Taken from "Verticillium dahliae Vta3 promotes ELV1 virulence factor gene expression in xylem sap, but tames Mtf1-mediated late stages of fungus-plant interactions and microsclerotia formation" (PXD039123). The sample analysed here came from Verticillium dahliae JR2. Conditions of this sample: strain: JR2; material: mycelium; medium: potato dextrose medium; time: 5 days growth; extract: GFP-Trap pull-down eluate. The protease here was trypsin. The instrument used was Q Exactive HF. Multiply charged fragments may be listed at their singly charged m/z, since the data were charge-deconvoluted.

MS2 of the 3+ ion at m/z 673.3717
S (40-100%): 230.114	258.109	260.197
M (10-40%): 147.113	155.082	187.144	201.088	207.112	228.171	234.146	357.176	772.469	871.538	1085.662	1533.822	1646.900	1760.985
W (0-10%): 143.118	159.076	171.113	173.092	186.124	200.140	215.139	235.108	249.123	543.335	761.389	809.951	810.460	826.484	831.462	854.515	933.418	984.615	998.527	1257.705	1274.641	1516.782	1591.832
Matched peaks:
147.113: y1
260.197: y2
772.469: y6
871.538: y7
984.615: y8
1085.662: y9
543.335: y9 2+
1257.705: y11
1533.822: y13
831.462: y14 2+
1760.985: y15
258.109: b2
357.176: b3
761.389: b6
933.418: b8
1516.782: b13
854.515: y7-NH3
230.114: a2
187.144: TL-CO internal
215.139: TL internal
228.171: VK internal
Proposed peptide: [+57.0215]-AEVKFEGDTLVNRIELK - moderate
Neutral mass: 2017.093 Da